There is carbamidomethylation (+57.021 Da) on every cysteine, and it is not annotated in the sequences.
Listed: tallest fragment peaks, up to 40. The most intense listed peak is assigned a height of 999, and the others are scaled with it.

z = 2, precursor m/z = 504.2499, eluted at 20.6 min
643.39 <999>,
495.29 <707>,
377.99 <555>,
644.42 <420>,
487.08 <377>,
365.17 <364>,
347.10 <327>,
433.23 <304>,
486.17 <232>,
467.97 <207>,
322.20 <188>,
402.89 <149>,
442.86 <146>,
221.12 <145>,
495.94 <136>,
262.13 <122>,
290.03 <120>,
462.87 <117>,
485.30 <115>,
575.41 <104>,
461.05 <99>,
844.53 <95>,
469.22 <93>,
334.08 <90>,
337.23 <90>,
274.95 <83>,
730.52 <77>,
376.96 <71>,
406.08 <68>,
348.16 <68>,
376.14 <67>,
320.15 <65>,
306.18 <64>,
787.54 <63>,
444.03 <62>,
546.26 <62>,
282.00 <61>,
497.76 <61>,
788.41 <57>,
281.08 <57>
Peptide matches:
1) YGGSPIGNSR (confidence 0.99)
Modifications: none; Calculated mass: 1006.4832 Da; Bond coverage: 8 of 9; Stretches of unproven order: S9-R10
Peak assignments: y6 (643.39) | parent-H2O²⁺ (495.29) | y6 isotope (644.42) | b4 (365.17) | b4-H2O (347.10) | y4 (433.23) | y6²⁺ (322.20) | b2 (221.12) | y2 (262.13) | b6 (575.41) | y9 (844.53) | a4 (337.23) | y7 (730.52) | y3 (376.14) | y8 (787.54) | y5 (546.26)

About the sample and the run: Digestion protease: trypsin. The measurements were made on LTQ Orbitrap Elite. Expect fragment mass errors of up to 0.5 m/z.